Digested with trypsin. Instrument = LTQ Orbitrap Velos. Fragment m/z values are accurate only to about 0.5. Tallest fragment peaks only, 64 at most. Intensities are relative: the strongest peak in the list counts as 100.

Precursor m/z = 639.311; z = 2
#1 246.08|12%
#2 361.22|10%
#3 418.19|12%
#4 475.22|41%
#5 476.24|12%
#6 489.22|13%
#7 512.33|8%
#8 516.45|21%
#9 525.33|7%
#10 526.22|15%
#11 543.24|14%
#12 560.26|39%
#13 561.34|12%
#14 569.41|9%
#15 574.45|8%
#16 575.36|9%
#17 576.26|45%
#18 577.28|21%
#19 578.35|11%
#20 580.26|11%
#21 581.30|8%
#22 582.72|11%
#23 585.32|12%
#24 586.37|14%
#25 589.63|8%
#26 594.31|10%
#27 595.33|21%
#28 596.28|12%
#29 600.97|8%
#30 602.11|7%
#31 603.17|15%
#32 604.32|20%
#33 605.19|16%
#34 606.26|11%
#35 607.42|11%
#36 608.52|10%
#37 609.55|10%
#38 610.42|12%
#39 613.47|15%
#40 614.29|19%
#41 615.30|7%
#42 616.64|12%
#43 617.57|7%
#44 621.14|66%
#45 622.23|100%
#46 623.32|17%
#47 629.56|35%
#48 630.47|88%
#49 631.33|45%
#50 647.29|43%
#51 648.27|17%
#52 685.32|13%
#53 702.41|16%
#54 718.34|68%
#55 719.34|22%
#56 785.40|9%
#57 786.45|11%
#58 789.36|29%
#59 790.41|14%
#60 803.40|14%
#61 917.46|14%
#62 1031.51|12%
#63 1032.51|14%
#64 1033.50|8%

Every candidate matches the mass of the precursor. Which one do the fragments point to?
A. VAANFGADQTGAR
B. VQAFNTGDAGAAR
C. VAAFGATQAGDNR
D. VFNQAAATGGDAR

Best fit: D
The number of matched b and y ions is 7 for A, 7 for B, 1 for C and 18 for D.

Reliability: 0.99
Fragment annotation: 246.08 (y2); 418.19 (y4); 475.22 (y5); 576.26 (y6); 647.29 (y7); 718.34 (y8); 789.36 (y9); 1031.51 (y11); 516.45 (y11++); 489.22 (b4); 560.26 (b5); 702.41 (b7); 803.40 (b8); 1032.51 (b11); 543.24 (b5-NH3); 614.29 (b6-NH3); 685.32 (b7-NH3); 785.40 (b8-H2O); 786.45 (b8-NH3); 361.22 (y3 or b3); 917.46 (y10 or b10); 630.47 (prec-H2O++); 476.24 (y5 iso1); 561.34 (b5 iso1); 577.28 (y6 iso1); 615.30 (b6-NH3 iso1); 648.27 (y7 iso1); 719.34 (y8 iso1); 790.41 (y9 iso1); 1033.50 (b11 iso1)